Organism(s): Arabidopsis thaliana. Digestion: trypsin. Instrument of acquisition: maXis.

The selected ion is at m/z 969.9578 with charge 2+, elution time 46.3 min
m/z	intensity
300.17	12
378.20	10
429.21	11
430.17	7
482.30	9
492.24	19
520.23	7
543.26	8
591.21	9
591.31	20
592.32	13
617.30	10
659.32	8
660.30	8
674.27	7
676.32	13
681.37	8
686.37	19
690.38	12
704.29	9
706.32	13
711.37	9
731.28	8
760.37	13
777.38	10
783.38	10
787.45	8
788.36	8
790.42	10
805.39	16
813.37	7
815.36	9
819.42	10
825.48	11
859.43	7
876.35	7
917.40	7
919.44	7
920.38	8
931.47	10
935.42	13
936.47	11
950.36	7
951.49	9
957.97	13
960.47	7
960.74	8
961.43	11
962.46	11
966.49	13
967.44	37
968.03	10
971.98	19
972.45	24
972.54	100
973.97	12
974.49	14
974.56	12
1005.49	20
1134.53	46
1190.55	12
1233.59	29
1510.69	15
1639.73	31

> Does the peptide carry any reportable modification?
No.

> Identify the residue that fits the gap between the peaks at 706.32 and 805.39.
A difference of 99.07 is observed; it matches valine (V), residue mass 99.07.

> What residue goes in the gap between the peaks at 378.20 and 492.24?
The gap amounts to 114.04; the matching residue is asparagine (N) at residue mass 114.04.

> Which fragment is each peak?
378.20 y4+
492.24 y5+
591.31 y6+
690.38 y7+
819.42 y8+
1005.49 y10+
1134.53 y11+
1233.59 y12+
617.30 y12++
1510.69 y14+
1639.73 y15+
300.17 b2+
429.21 b3+
543.26 b4+
706.32 b5+
805.39 b6+
788.36 b6-NH3+
917.40 b7-NH3+
961.43 precursor-NH3++
430.17 internal WEN

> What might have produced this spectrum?
IWENYVEGEEVVNGSSK (prob. 99%)

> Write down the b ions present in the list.
b2, b3, b4, b5 and b6.